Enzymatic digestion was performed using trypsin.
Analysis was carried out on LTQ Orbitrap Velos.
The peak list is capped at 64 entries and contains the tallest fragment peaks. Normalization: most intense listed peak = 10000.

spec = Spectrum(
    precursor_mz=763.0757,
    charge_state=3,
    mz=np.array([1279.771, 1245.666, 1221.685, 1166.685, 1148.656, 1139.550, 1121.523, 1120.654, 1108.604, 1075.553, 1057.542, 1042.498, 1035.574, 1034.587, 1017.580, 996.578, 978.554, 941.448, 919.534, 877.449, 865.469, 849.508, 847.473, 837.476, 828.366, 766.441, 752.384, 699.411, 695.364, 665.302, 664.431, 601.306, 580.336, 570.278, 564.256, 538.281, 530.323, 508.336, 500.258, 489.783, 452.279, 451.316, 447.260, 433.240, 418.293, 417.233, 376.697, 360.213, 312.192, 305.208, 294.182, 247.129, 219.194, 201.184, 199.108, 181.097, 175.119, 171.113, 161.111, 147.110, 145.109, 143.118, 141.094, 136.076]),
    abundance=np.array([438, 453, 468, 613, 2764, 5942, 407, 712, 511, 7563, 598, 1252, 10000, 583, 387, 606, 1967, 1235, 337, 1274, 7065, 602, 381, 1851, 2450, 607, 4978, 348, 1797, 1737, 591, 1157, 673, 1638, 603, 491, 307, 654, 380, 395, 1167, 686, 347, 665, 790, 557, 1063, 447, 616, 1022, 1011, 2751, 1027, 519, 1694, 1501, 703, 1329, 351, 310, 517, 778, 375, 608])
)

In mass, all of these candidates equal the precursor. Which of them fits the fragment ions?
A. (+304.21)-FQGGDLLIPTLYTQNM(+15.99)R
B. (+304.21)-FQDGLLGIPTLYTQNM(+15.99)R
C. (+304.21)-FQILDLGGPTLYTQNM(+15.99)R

(B)
Matched fragment ions of the b and y series: 12 for A, 16 for B and 11 for C.

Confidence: 0.99
Fragment annotation:
- 136.076: imm(Y)
- 143.118: int. GL-28
- 171.113: int. GL
- 175.119: y1
- 181.097: int. PT-18
- 199.108: int. PT
- 294.182: int. IPT-18
- 312.192: int. IPT
- 452.279: b1
- 500.258: y4-64
- 538.281: y9-64(2+)
- 564.256: y4
- 570.278: y9(2+)
- 580.336: b2
- 601.306: y5-64
- 665.302: y5
- 695.364: b3
- 752.384: b4
- 828.366: y6
- 837.476: a5
- 865.469: b5
- 877.449: y7-64
- 941.448: y7
- 978.554: b6
- 1035.574: b7
- 1042.498: y8
- 1075.553: y9-64
- 1139.550: y9
- 1148.656: b8